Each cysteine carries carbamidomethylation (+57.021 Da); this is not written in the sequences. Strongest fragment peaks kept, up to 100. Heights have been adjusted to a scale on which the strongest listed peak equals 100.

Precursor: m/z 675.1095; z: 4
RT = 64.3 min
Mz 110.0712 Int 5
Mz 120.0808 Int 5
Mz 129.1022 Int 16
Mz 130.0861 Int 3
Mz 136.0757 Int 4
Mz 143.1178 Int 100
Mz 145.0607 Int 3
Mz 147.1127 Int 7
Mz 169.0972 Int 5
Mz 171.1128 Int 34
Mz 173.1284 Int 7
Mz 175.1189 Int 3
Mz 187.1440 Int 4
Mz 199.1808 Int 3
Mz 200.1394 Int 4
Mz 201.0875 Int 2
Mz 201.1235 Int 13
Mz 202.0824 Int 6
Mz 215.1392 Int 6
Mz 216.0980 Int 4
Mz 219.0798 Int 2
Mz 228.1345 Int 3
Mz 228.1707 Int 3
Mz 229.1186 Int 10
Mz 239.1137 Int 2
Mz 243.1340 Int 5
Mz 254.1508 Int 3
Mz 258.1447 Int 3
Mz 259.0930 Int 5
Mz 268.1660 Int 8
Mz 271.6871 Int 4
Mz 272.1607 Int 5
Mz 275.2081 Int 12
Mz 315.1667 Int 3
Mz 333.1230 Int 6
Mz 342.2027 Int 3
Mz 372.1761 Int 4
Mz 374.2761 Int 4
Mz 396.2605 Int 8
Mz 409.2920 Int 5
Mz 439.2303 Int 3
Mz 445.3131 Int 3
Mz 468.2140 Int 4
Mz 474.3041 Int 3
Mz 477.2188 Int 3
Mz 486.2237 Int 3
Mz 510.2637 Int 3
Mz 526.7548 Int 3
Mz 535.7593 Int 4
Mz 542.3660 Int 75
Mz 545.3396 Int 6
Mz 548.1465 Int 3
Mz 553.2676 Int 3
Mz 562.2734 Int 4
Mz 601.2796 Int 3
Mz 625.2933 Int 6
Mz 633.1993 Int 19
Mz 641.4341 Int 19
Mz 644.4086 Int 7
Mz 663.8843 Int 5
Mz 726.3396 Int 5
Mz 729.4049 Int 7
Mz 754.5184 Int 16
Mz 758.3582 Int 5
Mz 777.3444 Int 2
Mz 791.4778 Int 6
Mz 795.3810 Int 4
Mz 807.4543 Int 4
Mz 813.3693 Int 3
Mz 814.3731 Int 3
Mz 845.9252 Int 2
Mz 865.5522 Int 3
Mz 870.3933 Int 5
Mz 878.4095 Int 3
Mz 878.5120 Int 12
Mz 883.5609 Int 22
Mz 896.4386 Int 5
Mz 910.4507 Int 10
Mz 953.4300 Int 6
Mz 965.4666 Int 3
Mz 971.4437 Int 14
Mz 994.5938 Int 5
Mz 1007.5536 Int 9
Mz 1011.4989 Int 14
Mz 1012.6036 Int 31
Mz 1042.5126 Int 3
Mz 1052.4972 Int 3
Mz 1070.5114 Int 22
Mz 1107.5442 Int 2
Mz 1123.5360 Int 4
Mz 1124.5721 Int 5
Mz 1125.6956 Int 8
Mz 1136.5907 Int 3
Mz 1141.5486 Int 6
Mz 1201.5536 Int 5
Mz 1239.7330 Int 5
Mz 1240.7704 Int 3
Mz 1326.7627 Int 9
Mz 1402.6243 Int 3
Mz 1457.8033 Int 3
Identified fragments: 110.0712 is immonium H | 129.1022 is y1-H2O | 130.0861 is y1-NH3 | 143.1178 is a2 | 147.1127 is y1 | 169.0972 is internal-PA | 171.1128 is b2 | 173.1284 is internal-VT-CO | 200.1394 is internal-NL-CO | 201.1235 is internal-VT | 202.0824 is internal-SN | 215.1392 is internal-LE-CO | 219.0798 is internal-MS | 228.1345 is internal-NL | 228.1707 is internal-VK | 239.1137 is internal-TH | 243.1340 is internal-LE | 254.1508 is b3-H2O | 258.1447 is internal-TGV | 259.0930 is internal-EE | 268.1660 is internal-VPA | 271.6871 is y5²⁺ | 272.1607 is b3 | 275.2081 is y2 | 315.1667 is internal-SNL | 333.1230 is internal-MSN | 342.2027 is internal-ELV | 372.1761 is internal-LEE | 374.2761 is y3 | 396.2605 is internal-PAVK | 439.2303 is internal-TVTH | 445.3131 is y4 | 542.3660 is y5 | 562.2734 is b12-H2O²⁺ | 641.4341 is y6 | 663.8843 is y12²⁺ | 729.4049 is y13²⁺ | 754.5184 is y7 | 807.4543 is y15²⁺ | 865.5522 is y8-H2O | 883.5609 is y8 | 896.4386 is b9 | 965.4666 is b10-H2O | 994.5938 is y9-H2O | 1012.6036 is y9 | 1123.5360 is b12-H2O | 1125.6956 is y10 | 1141.5486 is b12 | 1239.7330 is y11 | 1326.7627 is y12 | 1457.8033 is y13
Best hit: AVTVTHADTSTGVMSNLEELVPAVKK
Probability correct: 99%
Other contenders: nothing close
Chemical formula: C116H197N31O40S
Observed mass: 2696.409 Da

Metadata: The protein sample was treated with trypsin for digestion. Instrument: Orbitrap Exploris 480, HCD.